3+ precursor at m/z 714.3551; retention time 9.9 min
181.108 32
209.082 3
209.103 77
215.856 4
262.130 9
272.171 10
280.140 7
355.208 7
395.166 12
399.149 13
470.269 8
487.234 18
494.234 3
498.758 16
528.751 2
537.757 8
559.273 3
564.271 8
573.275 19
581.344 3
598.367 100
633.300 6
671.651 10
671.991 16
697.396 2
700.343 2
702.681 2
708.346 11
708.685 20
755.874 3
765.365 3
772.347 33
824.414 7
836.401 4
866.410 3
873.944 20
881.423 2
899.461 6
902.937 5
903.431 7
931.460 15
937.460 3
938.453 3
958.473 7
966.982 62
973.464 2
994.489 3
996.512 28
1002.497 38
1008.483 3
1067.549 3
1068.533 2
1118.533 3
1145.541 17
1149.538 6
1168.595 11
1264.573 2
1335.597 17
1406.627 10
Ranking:
1. HAADVHRADTAPGEDPTRPK (99%)
PTMs: none
Intensity explained: 81%
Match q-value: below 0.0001
Fragment ions: 181.11 [a2], 209.10 [b2], 262.13 [b3-H2O], 280.14 [b3], 355.21 [int PTR], 395.17 [b4], 399.15 [int PGED], 487.23 [b9^2], 494.23 [b5], 498.76 [y9^2], 528.75 [b10-H2O^2], 537.76 [b10^2], 564.27 [b11-H2O^2], 573.28 [b11^2], 581.34 [y5-NH3], 598.37 [y5], 708.35 [precursor-H2O^3], 708.69 [precursor-NH3^3], 755.87 [y14^2], 772.35 [b15^2], 824.41 [y15^2], 873.94 [y16^2], 899.46 [y8], 931.46 [y17^2], 958.47 [y18-NH3^2], 966.98 [y18^2], 973.46 [b9], 996.51 [y9], 1002.50 [y19^2], 1067.55 [y10], 1145.54 [b11], 1168.60 [y11]

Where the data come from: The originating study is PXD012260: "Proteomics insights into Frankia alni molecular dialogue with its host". Sample from Frankia alni ACN14a. Recorded for this sample: strain: ACN14a. Digestion: trypsin. Instrument for these spectra: Q Exactive.